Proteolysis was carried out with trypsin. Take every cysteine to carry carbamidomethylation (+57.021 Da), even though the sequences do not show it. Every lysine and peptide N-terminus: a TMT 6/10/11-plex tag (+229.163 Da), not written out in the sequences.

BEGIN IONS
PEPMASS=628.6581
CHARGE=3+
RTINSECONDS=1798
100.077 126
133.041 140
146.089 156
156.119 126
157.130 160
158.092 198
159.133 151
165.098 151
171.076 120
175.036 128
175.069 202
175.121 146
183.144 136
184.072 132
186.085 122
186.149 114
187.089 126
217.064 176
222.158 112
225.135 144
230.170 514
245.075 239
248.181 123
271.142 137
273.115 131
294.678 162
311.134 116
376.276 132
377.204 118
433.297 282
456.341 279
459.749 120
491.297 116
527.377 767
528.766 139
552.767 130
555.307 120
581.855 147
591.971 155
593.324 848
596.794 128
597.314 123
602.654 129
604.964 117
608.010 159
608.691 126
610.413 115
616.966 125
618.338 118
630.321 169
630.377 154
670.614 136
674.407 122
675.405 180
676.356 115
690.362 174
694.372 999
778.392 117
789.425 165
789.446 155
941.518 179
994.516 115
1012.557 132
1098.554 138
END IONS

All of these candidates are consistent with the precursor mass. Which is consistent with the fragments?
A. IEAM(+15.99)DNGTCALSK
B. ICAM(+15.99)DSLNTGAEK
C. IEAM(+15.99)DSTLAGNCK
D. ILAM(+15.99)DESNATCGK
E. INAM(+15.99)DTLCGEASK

D (ILAM(+15.99)DESNATCGK). A count of matched b and y ions gives 2 for A, 1 for B, 2 for C, 8 for D and 1 for E.

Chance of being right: 99%
Peak assignments: y4 694.372, y3 593.324, b3 527.377, whole tag 230.170, y2 433.297, b2 456.341, b7-CH4SO 941.518, b5 789.446, imm. C(cam) 133.041, y1 376.276, b4 674.407, b4-CH4SO 610.413, y4-H2O 676.356